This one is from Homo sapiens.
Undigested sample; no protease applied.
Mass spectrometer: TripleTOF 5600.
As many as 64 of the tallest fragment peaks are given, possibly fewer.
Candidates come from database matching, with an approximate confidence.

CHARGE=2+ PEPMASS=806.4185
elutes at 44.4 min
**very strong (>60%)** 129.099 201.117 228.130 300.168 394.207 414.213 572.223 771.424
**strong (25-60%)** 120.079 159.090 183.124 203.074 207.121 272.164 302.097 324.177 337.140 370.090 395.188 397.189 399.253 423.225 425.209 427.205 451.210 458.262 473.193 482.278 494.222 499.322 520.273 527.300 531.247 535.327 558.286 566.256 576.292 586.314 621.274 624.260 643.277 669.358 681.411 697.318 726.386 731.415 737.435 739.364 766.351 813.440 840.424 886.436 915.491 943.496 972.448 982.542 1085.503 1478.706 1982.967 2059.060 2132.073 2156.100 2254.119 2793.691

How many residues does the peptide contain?
It has 15 residues.

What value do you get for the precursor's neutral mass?
Applying (m/z − 1.00728) × 2 yields 1610.822 Da.

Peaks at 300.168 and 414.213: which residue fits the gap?
It works out to 114.045, which fits asparagine (N) (residue mass 114.043).

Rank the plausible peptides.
{"WINIIMDGPPAQSLG": "99%"}

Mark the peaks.
immonium W	159.09
b2	300.17
b3-NH3	397.19
b3	414.21
b4	527.30
y7	669.36
y8	726.39
b6	771.42
b7	886.44
y10	972.45

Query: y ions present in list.
y7, y8 and y10.

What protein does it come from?
Calcium-transporting ATPase type 2C member 1 (ATP2C1, P98194), residues 736 to 750; number of other genes with the same peptide: 1.

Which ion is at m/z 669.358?
The ion y7 gives the peak at m/z 669.358; it corresponds to the last 7 residues (PPAQSLG), charge 1+.

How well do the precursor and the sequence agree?
Since the calculated m/z is 806.4136, the error works out to +6.1 ppm.